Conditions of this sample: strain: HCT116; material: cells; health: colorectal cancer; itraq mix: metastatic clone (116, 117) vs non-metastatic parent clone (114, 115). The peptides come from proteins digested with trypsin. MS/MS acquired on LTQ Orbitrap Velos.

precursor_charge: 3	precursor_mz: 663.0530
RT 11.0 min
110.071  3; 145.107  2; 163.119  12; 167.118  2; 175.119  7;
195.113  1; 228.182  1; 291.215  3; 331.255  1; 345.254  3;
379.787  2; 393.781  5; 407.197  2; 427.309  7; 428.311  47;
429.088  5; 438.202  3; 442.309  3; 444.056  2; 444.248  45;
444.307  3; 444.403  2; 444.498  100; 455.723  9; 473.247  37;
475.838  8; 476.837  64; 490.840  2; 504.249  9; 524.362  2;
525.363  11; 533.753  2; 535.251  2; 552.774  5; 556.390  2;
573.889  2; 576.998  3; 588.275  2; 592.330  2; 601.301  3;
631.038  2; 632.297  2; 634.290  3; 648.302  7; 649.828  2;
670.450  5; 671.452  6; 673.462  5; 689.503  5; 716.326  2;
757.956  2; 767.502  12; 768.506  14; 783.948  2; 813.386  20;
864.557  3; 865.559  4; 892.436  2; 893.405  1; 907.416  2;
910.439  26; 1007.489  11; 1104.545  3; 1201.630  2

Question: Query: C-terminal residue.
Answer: Residue: arginine (R).

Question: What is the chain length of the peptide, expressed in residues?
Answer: The peptide is 15 residues long.

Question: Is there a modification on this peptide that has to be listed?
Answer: Yes, it is modified: an iTRAQ 4-plex tag on the N-terminus, an iTRAQ 4-plex tag on K1 and an iTRAQ 4-plex tag on K2.

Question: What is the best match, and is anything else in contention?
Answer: (itraq4)-K(itraq4)K(itraq4)PPPPPPQDGPGSR
P(correct): 0.99
Also possible: none

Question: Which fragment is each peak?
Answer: 473.25 is y_5 | 910.44 is y_9 | 813.39 is y_8 | 1007.49 is y_10 | 455.72 is y_9^2 | 504.25 is y_10^2 | 175.12 is y_1 | 393.78 is b_3^2 | 552.77 is y_11^2 | 689.50 is b_2 | 442.31 is b_4^2 | 345.25 is b_2^2 | 438.20 is int. PPQD | 1104.55 is y_11 | 601.30 is y_12^2 | 757.96 is b_10^2 | 716.33 is y_7 | 535.25 is int. PPPQD | 145.11 is intact tag | 407.20 is y_8^2 | 588.28 is y_6 | 649.83 is y_13^2 | 892.44 is y_9-18 | 490.84 is b_5^2 | 632.30 is int. PPPPQD | 893.41 is y_9-17

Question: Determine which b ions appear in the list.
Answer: b2, b3, b4, b5 and b10.

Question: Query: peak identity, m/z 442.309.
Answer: m/z 442.309 = b_4^2; the first 4 residues (KKPP), charge 2+.

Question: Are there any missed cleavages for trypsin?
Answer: 1 in total, after K1.